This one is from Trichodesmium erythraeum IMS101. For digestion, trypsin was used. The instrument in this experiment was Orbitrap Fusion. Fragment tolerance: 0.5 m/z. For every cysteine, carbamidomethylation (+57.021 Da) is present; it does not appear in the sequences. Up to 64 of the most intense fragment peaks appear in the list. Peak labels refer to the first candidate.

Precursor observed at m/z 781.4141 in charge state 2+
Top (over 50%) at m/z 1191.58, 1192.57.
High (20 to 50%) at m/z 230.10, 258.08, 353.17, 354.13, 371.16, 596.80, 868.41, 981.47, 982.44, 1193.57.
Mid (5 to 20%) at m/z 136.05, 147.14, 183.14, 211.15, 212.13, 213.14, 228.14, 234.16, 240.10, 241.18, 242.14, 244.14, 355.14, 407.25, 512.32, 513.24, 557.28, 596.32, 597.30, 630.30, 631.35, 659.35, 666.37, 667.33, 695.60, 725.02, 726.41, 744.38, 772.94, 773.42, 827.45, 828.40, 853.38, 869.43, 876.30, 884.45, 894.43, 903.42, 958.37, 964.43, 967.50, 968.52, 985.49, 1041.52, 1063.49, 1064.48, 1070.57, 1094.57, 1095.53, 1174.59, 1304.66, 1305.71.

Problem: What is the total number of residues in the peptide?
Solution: The peptide has 13 residues.

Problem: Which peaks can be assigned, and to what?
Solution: 147.14 -> y1 | 234.16 -> y2 | 666.37 -> y5 | 868.41 -> y7 | 981.47 -> y8 | 1094.57 -> y9 | 1191.58 -> y10 | 596.32 -> y10++ | 1304.66 -> y11 | 258.08 -> b2 | 371.16 -> b3 | 964.43 -> y8-NH3 | 1174.59 -> y10-NH3 | 240.10 -> b2-H2O | 353.17 -> b3-H2O | 230.10 -> a2 | 869.43 -> y7 isotope | 982.44 -> y8 isotope | 1192.57 -> y10 isotope | 1305.71 -> y11 isotope

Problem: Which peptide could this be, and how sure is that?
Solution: QELPILSDRFESK (99%)